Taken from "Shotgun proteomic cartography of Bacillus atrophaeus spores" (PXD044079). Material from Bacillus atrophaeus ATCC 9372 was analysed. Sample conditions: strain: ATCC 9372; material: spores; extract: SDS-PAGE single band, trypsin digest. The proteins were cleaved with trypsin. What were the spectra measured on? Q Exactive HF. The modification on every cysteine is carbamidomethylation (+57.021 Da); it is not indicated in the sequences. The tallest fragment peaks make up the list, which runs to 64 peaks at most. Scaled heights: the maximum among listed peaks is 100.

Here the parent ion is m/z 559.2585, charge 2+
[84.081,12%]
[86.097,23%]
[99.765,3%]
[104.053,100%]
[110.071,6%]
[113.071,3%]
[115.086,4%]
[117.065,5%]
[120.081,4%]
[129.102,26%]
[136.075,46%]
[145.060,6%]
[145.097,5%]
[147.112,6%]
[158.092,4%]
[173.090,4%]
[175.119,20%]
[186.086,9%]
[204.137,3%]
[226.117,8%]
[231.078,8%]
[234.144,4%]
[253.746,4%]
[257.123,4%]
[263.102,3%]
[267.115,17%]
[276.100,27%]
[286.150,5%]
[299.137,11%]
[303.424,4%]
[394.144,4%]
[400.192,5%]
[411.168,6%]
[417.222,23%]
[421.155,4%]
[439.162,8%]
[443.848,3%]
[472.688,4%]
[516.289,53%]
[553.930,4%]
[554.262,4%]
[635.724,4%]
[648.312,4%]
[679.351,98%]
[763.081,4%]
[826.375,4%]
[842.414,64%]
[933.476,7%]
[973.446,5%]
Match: SGMYYVNQR 99%
Modified residues: none | Elemental formula: C48H72N14O15S | Theoretical neutral mass: 1116.5022 Da | Precursor mass error: +0.2 ppm | Backbone bonds with an ion: 6 of 8 | Protein: Small ribosomal subunit protein uS2 (rpsB, A0ABM5LWD6) | Neutral mass: 1116.502 Da | Order not shown by the fragments: S1-G2, N7-Q8
Peaks accounted for:
[84.081,12%] [?]
[86.097,23%] [?]
[99.765,3%] [?]
[104.053,100%] [imm. M]
[110.071,6%] [?]
[113.071,3%] [?]
[115.086,4%] [?]
[117.065,5%] [a2]
[120.081,4%] [?]
[129.102,26%] [?]
[136.075,46%] [imm. Y]
[145.060,6%] [b2]
[145.097,5%] [?]
[147.112,6%] [?]
[158.092,4%] [y1-NH3]
[173.090,4%] [?]
[175.119,20%] [y1]
[186.086,9%] [?]
[204.137,3%] [?]
[226.117,8%] [?]
[231.078,8%] [?]
[234.144,4%] [?]
[253.746,4%] [?]
[257.123,4%] [?]
[263.102,3%] [?]
[267.115,17%] [?]
[276.100,27%] [b3]
[286.150,5%] [y2-NH3]
[299.137,11%] [?]
[303.424,4%] [?]
[394.144,4%] [?]
[400.192,5%] [y3-NH3]
[411.168,6%] [a4]
[417.222,23%] [y3]
[421.155,4%] [b4-H2O]
[439.162,8%] [b4]
[443.848,3%] [?]
[472.688,4%] [?]
[516.289,53%] [y4]
[553.930,4%] [?]
[554.262,4%] [?]
[635.724,4%] [?]
[648.312,4%] [?]
[679.351,98%] [y5]
[763.081,4%] [?]
[826.375,4%] [?]
[842.414,64%] [y6]
[933.476,7%] [?]
[973.446,5%] [y7]